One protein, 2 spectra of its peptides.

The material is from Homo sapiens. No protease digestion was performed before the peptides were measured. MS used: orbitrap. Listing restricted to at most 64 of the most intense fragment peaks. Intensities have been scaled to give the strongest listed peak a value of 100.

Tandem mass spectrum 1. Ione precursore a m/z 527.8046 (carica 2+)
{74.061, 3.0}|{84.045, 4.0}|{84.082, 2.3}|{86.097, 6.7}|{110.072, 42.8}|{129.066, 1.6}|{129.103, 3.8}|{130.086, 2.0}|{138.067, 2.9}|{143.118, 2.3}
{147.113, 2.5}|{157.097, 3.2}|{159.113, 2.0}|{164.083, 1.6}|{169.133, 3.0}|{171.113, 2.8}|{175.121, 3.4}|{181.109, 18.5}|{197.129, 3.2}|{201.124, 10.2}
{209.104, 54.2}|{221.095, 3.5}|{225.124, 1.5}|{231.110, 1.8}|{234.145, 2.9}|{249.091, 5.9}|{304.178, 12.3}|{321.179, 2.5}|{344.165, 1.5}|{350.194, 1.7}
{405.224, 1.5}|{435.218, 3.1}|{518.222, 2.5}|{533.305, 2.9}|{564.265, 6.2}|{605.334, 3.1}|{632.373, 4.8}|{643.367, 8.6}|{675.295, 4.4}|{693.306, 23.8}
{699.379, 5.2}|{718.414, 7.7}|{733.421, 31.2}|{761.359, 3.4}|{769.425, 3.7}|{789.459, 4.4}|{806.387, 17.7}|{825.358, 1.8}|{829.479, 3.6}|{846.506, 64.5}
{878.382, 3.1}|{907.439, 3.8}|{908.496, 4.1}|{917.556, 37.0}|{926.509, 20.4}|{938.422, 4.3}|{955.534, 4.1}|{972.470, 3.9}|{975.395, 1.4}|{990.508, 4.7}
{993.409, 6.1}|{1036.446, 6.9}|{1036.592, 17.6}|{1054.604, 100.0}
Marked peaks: immonium T (74.061) | immonium E-H2O (84.045) | immonium K-NH3 (84.082) | immonium L/I (86.097) | immonium H (110.072) | y1-H2O (129.103) | y1-NH3 (130.086) | y1 (147.113) | a2 (181.109) | TV internal (201.124) | b2 (209.104) | b3-H2O (304.178) | b4-H2O (405.224) | y4 (533.305) | y5 (632.373) | y6 (733.421) | y7-NH3 (829.479) | y7 (846.506) | b8 (908.496) | precursor (1054.604)
Best candidate: HAITVTREK
Assignment confidence: firm, 99%
Close rivals: none close
Probably co-isolated: M(+15.99)TIEENSSK (2+), giving y2 (234.145) | b2 (249.091) | y3 (321.179) | y4 (435.218) | y5 (564.265) | y6 (693.306) | y7 (806.387) | y8 (907.439)

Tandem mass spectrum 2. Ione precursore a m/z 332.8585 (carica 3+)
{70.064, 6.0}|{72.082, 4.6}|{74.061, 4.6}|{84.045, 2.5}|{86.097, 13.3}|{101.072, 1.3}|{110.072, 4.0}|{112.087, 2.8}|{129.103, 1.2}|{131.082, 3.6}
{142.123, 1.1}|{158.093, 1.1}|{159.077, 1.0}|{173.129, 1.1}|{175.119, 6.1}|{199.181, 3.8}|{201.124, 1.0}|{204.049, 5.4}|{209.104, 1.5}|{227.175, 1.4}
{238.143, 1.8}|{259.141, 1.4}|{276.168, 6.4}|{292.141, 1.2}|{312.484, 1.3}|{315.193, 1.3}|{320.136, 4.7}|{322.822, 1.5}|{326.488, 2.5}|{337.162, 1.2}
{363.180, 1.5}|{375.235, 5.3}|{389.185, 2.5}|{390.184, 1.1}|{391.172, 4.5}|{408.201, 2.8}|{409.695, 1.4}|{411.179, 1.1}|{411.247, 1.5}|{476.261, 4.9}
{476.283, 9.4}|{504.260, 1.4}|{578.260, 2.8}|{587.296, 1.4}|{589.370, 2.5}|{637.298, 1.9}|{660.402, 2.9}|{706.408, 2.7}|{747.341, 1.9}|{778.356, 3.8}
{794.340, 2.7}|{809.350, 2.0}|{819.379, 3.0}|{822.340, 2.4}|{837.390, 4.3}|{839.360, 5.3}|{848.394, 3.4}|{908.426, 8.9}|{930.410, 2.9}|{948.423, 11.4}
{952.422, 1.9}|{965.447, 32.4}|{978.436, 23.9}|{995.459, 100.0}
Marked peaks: immonium V (72.082) | immonium T (74.061) | immonium Q-NH3 (84.045) | immonium L/I (86.097) | a1 (101.072) | immonium H (110.072) | immonium R-NH3 (112.087) | y1-NH3 (158.093) | y1 (175.119) | y2-NH3 (259.141) | y2 (276.168) | b3-NH3 (320.136) | b3 (337.162) | y3 (375.235) | b4-H2O (390.184) | b4-NH3 (391.172) | b4 (408.201) | y4 (476.283) | b5-NH3 (504.260) | y5 (589.370) | y6 (660.402)
Best candidate: QAHAITVTR
Assignment confidence: firm, 99%
Close rivals: none close

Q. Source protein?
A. Mitochondrial Rho GTPase 2 (RHOT2, Q8IXI1).

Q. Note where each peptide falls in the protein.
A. QAHAITVTR (393-401), HAITVTREK (395-403).

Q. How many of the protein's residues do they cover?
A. That is 11 of 618 residues, so 2%.